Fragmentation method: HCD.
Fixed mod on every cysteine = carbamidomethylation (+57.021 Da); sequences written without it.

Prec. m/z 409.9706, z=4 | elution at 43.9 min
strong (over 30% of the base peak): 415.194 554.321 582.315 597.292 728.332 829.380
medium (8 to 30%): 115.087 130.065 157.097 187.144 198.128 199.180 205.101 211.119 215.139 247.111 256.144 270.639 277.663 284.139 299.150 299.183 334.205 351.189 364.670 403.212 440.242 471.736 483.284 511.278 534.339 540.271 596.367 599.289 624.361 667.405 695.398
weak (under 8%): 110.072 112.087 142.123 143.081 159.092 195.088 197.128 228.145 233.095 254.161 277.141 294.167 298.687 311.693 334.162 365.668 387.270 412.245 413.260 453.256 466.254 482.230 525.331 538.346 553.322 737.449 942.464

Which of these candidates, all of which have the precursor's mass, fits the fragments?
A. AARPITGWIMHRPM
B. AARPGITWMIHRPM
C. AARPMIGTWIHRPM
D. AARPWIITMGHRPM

Candidate D, AARPWIITMGHRPM. Per candidate, the matched b and y ions number 6 for A, 7 for B, 6 for C and 16 for D.

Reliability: very strong
Assignments:
- 110.072: imm(H)
- 112.087: imm(R-NH3)
- 115.087: a2
- 143.081: b2
- 159.092: imm(W)
- 187.144: IT-CO internal
- 195.088: GH internal
- 197.128: IT-H2O internal
- 205.101: TM-CO internal
- 215.139: IT internal
- 228.145: AR internal
- 233.095: TM internal
- 247.111: y2
- 254.161: RP internal
- 256.144: PW-CO internal
- 270.639: y4++
- 284.139: PW internal
- 294.167: HR internal
- 299.150: y5++
- 299.183: b3
- 351.189: GHR internal
- 364.670: y6++
- 403.212: y3
- 415.194: y7++
- 440.242: RPW internal
- 471.736: y8++
- 482.230: MGHR internal
- 511.278: ARPW internal
- 540.271: y4
- 553.322: RPWI internal
- 554.321: a5
- 582.315: b5
- 597.292: y5
- 667.405: a6
- 695.398: b6
- 728.332: y6
- 829.380: y7
- 942.464: y8